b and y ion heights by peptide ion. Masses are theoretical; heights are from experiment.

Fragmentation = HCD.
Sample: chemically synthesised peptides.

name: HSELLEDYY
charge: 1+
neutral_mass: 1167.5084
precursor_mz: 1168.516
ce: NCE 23
data:
  225.098: 0.05  # b2
  354.141: 0.09  # b3
  467.225: 0.25  # b4
  580.309: 0.40  # b5
  589.214: 0.02  # y4
  702.298: 0.02  # y5
  709.352: 0.47  # b6
  815.382: 0.04  # y6
  824.378: 0.77  # b7
  944.425: 0.06  # y7
  987.442: 1.00  # b8
  1031.457: 0.05  # y8

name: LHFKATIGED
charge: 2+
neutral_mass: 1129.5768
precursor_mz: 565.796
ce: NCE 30
data:
  134.045: 0.13  # y1
  251.150: 1.00  # b2
  263.087: 0.06  # y2
  320.109: 0.13  # y3
  349.703: 0.03  # b6^2
  398.219: 0.20  # b3
  406.245: 0.04  # b7^2
  433.193: 0.05  # y4
  434.756: 0.02  # b8^2
  499.277: 0.16  # b9^2
  509.254: 0.81  # y9^2
  526.314: 0.03  # b4
  534.241: 0.04  # y5
  597.351: 0.06  # b5
  605.278: 0.04  # y6
  698.398: 0.11  # b6
  733.373: 0.10  # y7
  811.482: 0.08  # b7
  868.504: 0.06  # b8
  880.441: 0.47  # y8
  997.547: 0.02  # b9
  1017.500: 0.02  # y9

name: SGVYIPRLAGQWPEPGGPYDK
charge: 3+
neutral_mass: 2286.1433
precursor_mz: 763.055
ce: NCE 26
data:
  145.061: 0.03  # b2
  147.113: 0.03  # y1
  244.129: 0.34  # b3
  262.140: 0.03  # y2
  367.179: 0.11  # y7^2
  407.193: 0.28  # b4
  480.227: 0.34  # y9^2
  520.277: 0.16  # b5
  522.256: 0.04  # y4
  571.819: 0.05  # b11^2
  573.267: 0.14  # y10^2
  579.277: 0.03  # y5
  636.299: 0.04  # y6
  637.296: 0.01  # y11^2
  664.859: 0.09  # b12^2
  713.385: 0.04  # b13^2
  733.352: 0.78  # y7
  773.430: 0.01  # b7
  835.918: 0.02  # y15^2
  862.394: 0.07  # y8
  884.444: 1.00  # y16^2
  886.515: 0.01  # b8
  940.986: 0.29  # y17^2
  957.552: 0.04  # b9
  959.447: 0.81  # y9
  1013.513: 0.02  # b19^2
  1022.518: 0.75  # y18^2
  1072.052: 0.01  # y19^2
  1142.632: 0.40  # b11
  1145.526: 0.07  # y10
  1328.711: 0.22  # b12
  1554.806: 0.02  # b14

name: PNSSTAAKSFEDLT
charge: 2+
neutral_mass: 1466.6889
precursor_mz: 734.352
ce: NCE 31
data:
  120.066: 0.57  # y1
  212.103: 1.00  # b2
  233.150: 0.37  # y2
  299.135: 0.43  # b3
  386.167: 0.14  # b4
  558.252: 0.19  # b6
  618.281: 0.96  # b12^2
  629.289: 0.28  # b7
  674.823: 0.37  # b13^2
  757.384: 0.16  # b8
  839.415: 0.20  # y7
  844.416: 0.14  # b9
  910.452: 0.28  # y8
  1082.536: 0.21  # y10
  1120.527: 0.20  # b11
  1235.554: 0.31  # b12
  1256.600: 0.29  # y12

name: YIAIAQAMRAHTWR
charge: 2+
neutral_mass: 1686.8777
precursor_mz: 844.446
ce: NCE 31
data:
  175.119: 0.94  # y1
  277.155: 0.55  # b2
  348.192: 1.00  # b3
  361.198: 0.14  # y2
  461.276: 0.11  # b4
  462.246: 0.10  # y3
  599.305: 0.16  # y4
  614.312: 0.12  # y10^2
  664.351: 0.10  # b12^2
  670.342: 0.33  # y5
  757.390: 0.13  # b13^2
  762.914: 0.09  # y13^2
  826.443: 0.11  # y6
  1018.550: 0.15  # b9
  1089.587: 0.12  # b10
  1226.646: 0.13  # b11
  1227.616: 0.18  # y10
  1513.773: 0.25  # b13